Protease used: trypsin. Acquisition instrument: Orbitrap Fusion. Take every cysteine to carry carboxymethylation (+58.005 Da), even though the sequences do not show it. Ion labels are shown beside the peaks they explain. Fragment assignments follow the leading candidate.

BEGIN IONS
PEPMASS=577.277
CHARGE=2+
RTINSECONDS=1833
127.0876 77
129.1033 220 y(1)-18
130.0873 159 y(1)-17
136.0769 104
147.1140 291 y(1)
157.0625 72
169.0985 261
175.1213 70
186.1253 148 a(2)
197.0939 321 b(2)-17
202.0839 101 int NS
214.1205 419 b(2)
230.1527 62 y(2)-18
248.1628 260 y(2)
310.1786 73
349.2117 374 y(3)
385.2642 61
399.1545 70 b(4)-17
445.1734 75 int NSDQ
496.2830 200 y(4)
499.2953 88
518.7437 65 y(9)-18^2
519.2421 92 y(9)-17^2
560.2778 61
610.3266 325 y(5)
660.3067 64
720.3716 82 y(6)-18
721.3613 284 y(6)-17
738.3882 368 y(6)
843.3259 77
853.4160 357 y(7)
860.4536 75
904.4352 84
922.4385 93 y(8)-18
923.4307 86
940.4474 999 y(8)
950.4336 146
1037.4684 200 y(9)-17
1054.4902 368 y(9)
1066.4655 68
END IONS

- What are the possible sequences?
  VNSDQNFTTK, probability 99%

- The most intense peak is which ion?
  Peak at m/z 940.4474, assigned y(8): the last 8 residues (SDQNFTTK), charge 1+.